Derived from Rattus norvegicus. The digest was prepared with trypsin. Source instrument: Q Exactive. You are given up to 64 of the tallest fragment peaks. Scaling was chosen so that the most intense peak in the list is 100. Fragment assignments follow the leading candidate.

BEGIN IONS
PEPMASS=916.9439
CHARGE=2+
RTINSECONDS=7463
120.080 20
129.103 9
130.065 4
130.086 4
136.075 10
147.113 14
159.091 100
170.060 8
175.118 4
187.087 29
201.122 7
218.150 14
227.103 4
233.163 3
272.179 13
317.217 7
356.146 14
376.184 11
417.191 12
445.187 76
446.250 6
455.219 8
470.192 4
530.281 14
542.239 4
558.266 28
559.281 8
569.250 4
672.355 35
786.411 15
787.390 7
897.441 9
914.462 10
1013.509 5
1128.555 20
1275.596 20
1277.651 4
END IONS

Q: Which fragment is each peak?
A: 159.091 = immonium W; 445.187 = b3; 672.355 = y6; 558.266 = b4; 120.080 = immonium F; 1128.555 = y10; 1275.596 = y11; 786.411 = y7; 147.113 = y1; 218.150 = y2; 356.146 = PEE internal; 417.191 = a3; 376.184 = IFD internal; 914.462 = y8; 129.103 = y1-H2O; 897.441 = y8-NH3; 317.217 = y3; 201.122 = y2-NH3; 1013.509 = y9; 130.086 = y1-NH3; 227.103 = PE internal

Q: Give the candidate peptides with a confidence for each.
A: {"[Gln->pyro-Glu]-QFWIFDVQNPEEVAK": "99%"}

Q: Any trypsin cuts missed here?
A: Zero missed sites.

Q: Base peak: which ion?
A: At m/z 159.091 the ion is immonium W, which denotes the immonium ion of tryptophan.

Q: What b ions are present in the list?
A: b3 and b4.

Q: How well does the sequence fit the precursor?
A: With a calculated m/z of 916.9463, the error comes to -2.6 ppm.